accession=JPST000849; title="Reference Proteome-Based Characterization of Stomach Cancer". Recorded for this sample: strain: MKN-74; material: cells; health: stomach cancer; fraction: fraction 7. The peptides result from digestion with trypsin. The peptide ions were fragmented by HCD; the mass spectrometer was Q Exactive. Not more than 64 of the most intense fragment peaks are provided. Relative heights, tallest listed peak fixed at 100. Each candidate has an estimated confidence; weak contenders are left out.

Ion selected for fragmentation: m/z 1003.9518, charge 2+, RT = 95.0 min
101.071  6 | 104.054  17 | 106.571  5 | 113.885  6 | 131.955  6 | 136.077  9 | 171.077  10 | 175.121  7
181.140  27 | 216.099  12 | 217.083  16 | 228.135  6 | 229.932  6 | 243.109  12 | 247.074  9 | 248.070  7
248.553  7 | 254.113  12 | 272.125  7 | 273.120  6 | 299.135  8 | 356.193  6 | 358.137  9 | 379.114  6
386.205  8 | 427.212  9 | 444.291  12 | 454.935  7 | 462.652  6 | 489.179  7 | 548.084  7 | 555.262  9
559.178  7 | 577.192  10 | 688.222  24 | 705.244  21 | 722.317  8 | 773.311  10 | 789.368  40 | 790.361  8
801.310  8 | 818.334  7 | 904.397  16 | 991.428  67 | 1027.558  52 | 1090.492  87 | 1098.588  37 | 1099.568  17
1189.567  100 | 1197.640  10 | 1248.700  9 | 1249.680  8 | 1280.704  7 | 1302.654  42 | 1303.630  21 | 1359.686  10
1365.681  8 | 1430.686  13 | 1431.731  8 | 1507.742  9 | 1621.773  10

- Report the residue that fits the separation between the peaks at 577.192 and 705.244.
  Subtraction gives 128.052, which matches the residue mass of glutamine (Q) (128.059).

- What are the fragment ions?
  181.140 is y1 +R[Label:13C(6)] | 427.212 is y3 +MD | 555.262 is y4 +Q | 789.368 is y6 +YA | 904.397 is y7 +D | 991.428 is y8 +S | 1090.492 is y9 +V | 1189.567 is y10 +V | 1302.654 is y11 +I | 1430.686 is y12 +Q | 217.083 is b2 +TD | 577.192 is b5 +MDN | 705.244 is b6 +Q | 818.334 is b7 +I | 559.178 is b5-H2O | 688.222 is b6-NH3 | 801.310 is b7-NH3 | 243.109 is NQ internal | 247.074 is DM internal | 356.193 is NQI internal | 358.137 is DNQ internal | 489.179 is MDNQ internal | 101.071 is imm Q | 104.054 is imm M | 136.077 is imm Y

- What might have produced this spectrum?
  TDMDNQIVVSDYAQMDR[Label:13C(6)] (near certain, 99%)

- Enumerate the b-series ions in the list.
  b2, b5, b6 and b7.